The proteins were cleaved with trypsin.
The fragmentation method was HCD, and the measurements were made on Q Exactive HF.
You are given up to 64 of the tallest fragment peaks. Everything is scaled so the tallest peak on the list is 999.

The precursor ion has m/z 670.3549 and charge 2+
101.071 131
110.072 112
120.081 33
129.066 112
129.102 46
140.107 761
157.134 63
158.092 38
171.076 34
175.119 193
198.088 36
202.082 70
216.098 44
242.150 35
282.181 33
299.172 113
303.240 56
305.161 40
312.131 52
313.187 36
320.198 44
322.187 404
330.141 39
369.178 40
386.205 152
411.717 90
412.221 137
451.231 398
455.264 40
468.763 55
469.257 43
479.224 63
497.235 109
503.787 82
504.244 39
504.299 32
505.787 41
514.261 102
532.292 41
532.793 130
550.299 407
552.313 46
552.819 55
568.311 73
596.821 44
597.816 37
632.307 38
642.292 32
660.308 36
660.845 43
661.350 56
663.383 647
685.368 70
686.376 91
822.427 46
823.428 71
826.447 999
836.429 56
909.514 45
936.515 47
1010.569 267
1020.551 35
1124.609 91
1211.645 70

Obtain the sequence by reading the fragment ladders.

The uncharged mass of the precursor at m/z 670.3549 (2+) is 1338.695 Da.

Take water plus a proton (19.018) as the start and read the y series from the C-terminus:
y1 175.119: +156.101 = R
y2 322.187: +147.068 = F
y3 451.231: +129.044 = E
y4 550.299: +99.068 = V
y5 663.383: +113.084 = L/I
y6 826.447: +163.064 = Y
y ion 1010.569: +184.122 = a mass that would fit A + L/I
y ion 1124.609: +114.040 = N
y ion 1211.645: +87.036 = S
Last y ion to MH+: 128.06 = a mass that would fit Q, or A + G

Series: b; read from: N-terminus; start: a proton (1.007):
b ion 129.066: +128.059 = a mass that would fit Q, or A + G
b ion 216.098: +87.032 = S
b ion 330.141: +114.043 = N
b ion 514.261: +184.120 = a mass that would fit A + L/I

Putting the steps together: <128.059>SN<184.120>YLVEFR. This is not a full sequence. Any L could be I.

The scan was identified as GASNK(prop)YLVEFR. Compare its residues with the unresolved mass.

128.059 Da is GA, whose residues add up to 128.059.
184.120 Da is K(prop), whose residues add up to 184.121.
The whole peptide comes to 1338.693 Da, against 1338.695 measured.

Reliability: 90%
Fragment ions: 101.071 is a2; 120.081 is Imm-F; 129.066 is b2; 158.092 is y1-NH3; 175.119 is y1; 198.088 is b3-H2O; 202.082 is internal-SN; 216.098 is b3; 299.172 is internal-NK(prop); 305.161 is y2-NH3; 312.131 is b4-H2O; 322.187 is y2; 330.141 is b4; 386.205 is internal-SNK(prop); 451.231 is y3; 497.235 is b5-NH3; 505.787 is y7²⁺; 514.261 is b5; 532.292 is y4-H2O; 550.299 is y4; 597.816 is y9-NH3²⁺; 661.350 is prec-H2O²⁺; 663.383 is y5; 826.447 is y6; 1010.569 is y7; 1124.609 is y8; 1211.645 is y9